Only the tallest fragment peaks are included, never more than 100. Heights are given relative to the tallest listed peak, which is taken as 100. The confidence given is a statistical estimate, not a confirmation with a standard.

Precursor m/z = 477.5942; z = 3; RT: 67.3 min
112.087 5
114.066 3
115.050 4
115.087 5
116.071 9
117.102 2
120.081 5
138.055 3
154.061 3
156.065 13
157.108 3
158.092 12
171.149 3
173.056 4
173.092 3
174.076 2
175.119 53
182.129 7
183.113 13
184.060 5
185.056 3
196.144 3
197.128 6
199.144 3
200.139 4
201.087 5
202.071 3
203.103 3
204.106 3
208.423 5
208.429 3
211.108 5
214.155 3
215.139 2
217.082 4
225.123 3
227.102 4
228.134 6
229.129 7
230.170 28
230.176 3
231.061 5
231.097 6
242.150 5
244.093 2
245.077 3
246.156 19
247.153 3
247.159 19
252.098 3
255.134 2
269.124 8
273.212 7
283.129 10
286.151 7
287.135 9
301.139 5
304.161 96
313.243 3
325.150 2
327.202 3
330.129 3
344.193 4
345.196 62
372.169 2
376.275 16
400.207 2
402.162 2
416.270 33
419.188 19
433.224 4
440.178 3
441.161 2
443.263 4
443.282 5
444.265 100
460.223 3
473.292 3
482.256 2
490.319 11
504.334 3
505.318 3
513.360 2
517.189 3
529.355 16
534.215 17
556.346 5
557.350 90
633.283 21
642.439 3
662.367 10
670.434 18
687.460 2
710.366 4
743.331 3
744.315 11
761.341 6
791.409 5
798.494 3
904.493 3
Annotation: 175.119 [y1 +R], 304.161 [y2 +E], 419.188 [y3 +D], 534.215 [y4 +D], 633.283 [y5 +V], 761.341 [y6 +Q], 345.196 [b1 +[TMT6plex]-D], 444.265 [b2 +V], 557.350 [b3 +L], 670.434 [b4 +L], 798.494 [b5 +Q], 157.108 [y1-H2O], 158.092 [y1-NH3], 286.151 [y2-H2O], 287.135 [y2-NH3], 402.162 [y3-NH3], 517.189 [y4-NH3], 743.331 [y6-H2O], 744.315 [y6-NH3], 372.169 [y6-H2O(2+)], 416.270 [a2], 529.355 [a3], 642.439 [a4], 200.139 [int. QV-CO], 214.155 [int. LQ-CO], 217.082 [int. DE-CO], 228.134 [int. QV], 231.061 [int. DD], 242.150 [int. LQ], 245.077 [int. DE], 330.129 [int. VDD], 112.087 [imm. R-NH3], 230.170 [cleaved tag]
Proposed peptide: [TMT6plex]-DVLLQVDDER
How sure: very high, 99%
Close rivals: -
Modifications: a TMT 6/10/11-plex tag on the N-terminus | Formula: C58[13C]4H104N15[15N]O22 | Monoisotopic mass: 1429.7616 Da | Explained intensity: 66% | Backbone bonds with an ion: 9 of 9 | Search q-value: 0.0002 | Observed mass: 1429.761 Da

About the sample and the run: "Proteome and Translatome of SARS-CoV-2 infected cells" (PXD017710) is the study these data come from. The biological source of the sample is Homo sapiens. Conditions of this sample: run type: fraction series; material: cells; fraction: 1. Protease: trypsin. MS2 spectra: HCD, acquired on Q Exactive HF.